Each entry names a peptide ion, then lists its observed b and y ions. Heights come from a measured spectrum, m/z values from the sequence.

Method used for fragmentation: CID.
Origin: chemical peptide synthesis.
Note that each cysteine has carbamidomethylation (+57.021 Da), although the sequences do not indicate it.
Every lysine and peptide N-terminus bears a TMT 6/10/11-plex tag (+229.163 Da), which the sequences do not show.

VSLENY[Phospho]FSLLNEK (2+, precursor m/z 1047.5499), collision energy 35
```text
329.2386,20 (b1+)
376.2757,33 (y1+)
416.2707,25 (b2+)
505.3183,21 (y2+)
529.3547,28 (b3+)
540.3185,2 (y7++)
619.3613,55 (y3+)
658.3973,49 (b4+)
732.4453,52 (y4+)
772.4402,22 (b5+)
783.3762,2 (y10++)
839.9182,2 (y11++)
845.5294,25 (y5+)
883.4342,3 (y12++)
932.5614,44 (y6+)
1015.4699,100 (b6+)
1079.6299,34 (y7+)
1162.5383,25 (b7+)
1249.5703,8 (b8+)
1322.6595,18 (y8+)
1362.6544,18 (b9+)
1436.7024,46 (y9+)
1475.7385,33 (b10+)
1565.7450,2 (y10+)
1589.7814,14 (b11+)
1678.8291,17 (y11+)
1718.8240,23 (b12+)
1765.8611,38 (y12+)
```

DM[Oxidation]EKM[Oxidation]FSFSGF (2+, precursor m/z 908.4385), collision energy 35
```text
310.1397,2 (y3+)
345.1971,64 (b1+)
457.2082,9 (y4+)
492.2325,12 (b2+)
544.2402,6 (y5+)
563.2878,11 (b5++)
621.2751,36 (b3+)
636.8221,34 (b6++)
662.8259,5 (y9++)
680.3381,42 (b7++)
691.3086,12 (y6+)
736.3436,6 (y10++)
753.8723,70 (b8++)
797.3883,80 (b9++)
825.8990,100 (b10++)
838.3440,6 (y7+)
978.5330,17 (b4+)
1125.5685,11 (b5+)
1195.6019,38 (y8+)
1272.6368,5 (b6+)
1324.6445,9 (y9+)
1359.6688,3 (b7+)
1471.6799,25 (y10+)
1593.7693,6 (b9+)
```

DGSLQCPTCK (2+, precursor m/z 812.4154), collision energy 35
```text
345.1971,39 (b1+)
376.2757,14 (y1+)
402.2186,5 (b2+)
489.2506,23 (b3+)
536.3064,18 (y2+)
602.3347,25 (b4+)
637.3541,7 (y3+)
730.3933,54 (b5+)
734.4068,100 (y4+)
890.4240,45 (b6+)
894.4375,53 (y5+)
987.4767,1 (b7+)
1022.4960,21 (y6+)
1088.5244,7 (b8+)
1135.5801,12 (y7+)
1222.6122,6 (y8+)
1248.5551,7 (b9+)
1279.6337,55 (y9+)
```

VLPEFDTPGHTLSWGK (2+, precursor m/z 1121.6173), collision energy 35
```text
329.2386,10 (b1+)
376.2757,10 (y1+)
433.2972,14 (y2+)
442.3227,41 (b2+)
606.3403,3 (y9++)
619.3765,12 (y3+)
656.8642,3 (y10++)
661.8508,5 (b10++)
668.4180,15 (b4+)
706.4086,27 (y4+)
712.3746,3 (b11++)
787.9119,5 (y12++)
815.4865,8 (b5+)
819.4926,15 (y5+)
900.9595,20 (y14++)
920.5403,22 (y6+)
930.5134,100 (b6+)
957.5016,22 (y15++)
1031.5610,27 (b7+)
1057.5992,12 (y7+)
1185.6353,5 (b9+)
1211.6735,51 (y9+)
1312.7211,76 (y10+)
1322.6942,5 (b10+)
1423.7419,7 (b11+)
1427.7480,10 (y11+)
1536.8259,5 (b12+)
1574.8164,10 (y12+)
1623.8580,3 (b13+)
1703.8590,2 (y13+)
1800.9119,41 (y14+)
1809.9373,2 (b14+)
1866.9587,7 (b15+)
1913.9958,5 (y15+)
```

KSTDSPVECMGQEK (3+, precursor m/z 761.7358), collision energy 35
```text
294.2177,1 (b1++)
345.7028,2 (y4++)
376.2757,24 (y1+)
388.2575,3 (b3++)
445.7710,100 (b4++)
489.2870,8 (b5++)
491.2384,4 (y6++)
505.3183,19 (y2+)
537.8134,8 (b6++)
555.7597,5 (y7++)
587.4281,27 (b1+)
605.2939,4 (y8++)
633.3769,11 (y3+)
651.8689,31 (b8++)
653.8203,8 (y9++)
674.4601,7 (b2+)
690.3984,57 (y4+)
697.3363,22 (y10++)
731.8842,52 (b9++)
775.5078,5 (b3+)
797.4045,18 (b10++)
805.3736,2 (y12++)
821.4388,18 (y5+)
825.9152,9 (b11++)
848.8896,3 (y13++)
889.9445,19 (b12++)
890.5347,24 (b4+)
954.4658,15 (b13++)
977.5668,9 (b5+)
981.4695,18 (y6+)
1110.5121,11 (y7+)
1173.6880,6 (b7+)
1209.5806,2 (y8+)
1302.7306,4 (b8+)
1306.6333,6 (y9+)
1393.6653,16 (y10+)
```

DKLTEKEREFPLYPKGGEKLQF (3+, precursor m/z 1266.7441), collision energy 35
```text
702.4550,11 (b2+)
731.4451,20 (y9++)
764.4868,14 (y4+)
766.4686,6 (b7++)
812.9768,9 (y10++)
815.5391,6 (b3+)
844.5191,14 (b8++)
893.5294,6 (y5+)
909.0404,23 (b9++)
916.5868,6 (b4+)
918.0452,9 (y12++)
950.5508,6 (y6+)
982.5746,17 (b10++)
991.5794,6 (y13++)
1007.5723,20 (y7+)
1031.1011,11 (b11++)
1045.6294,23 (b5+)
1056.1007,6 (y14++)
1087.6431,29 (b12++)
1134.1512,43 (y15++)
1169.1747,100 (b13++)
1198.6726,9 (y16++)
1217.7010,60 (b14++)
1364.8302,3 (y8+)
1377.3015,43 (y17++)
1396.3301,11 (b15++)
1402.8873,6 (b6+)
1424.8408,6 (b16++)
1441.8228,6 (y18++)
1461.8829,57 (y9+)
1492.3467,9 (y19++)
1517.8728,26 (b18++)
1531.9298,14 (b7+)
1548.8887,9 (y20++)
1624.9463,11 (y10+)
1727.5176,20 (y21++)
1738.0304,3 (y11+)
1817.0736,6 (b9+)
1835.0831,14 (y12+)
1982.1515,9 (y13+)
```

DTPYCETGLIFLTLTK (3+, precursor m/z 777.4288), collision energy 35
```text
376.2757,61 (y1+)
476.3075,6 (y6++)
477.3234,100 (y2+)
590.4075,20 (y3+)
691.4551,24 (y4+)
804.5392,4 (y5+)
951.6076,4 (y6+)
1064.6917,2 (y7+)
1153.5033,2 (b8+)
1266.5874,4 (b9+)
1379.6714,4 (b10+)
```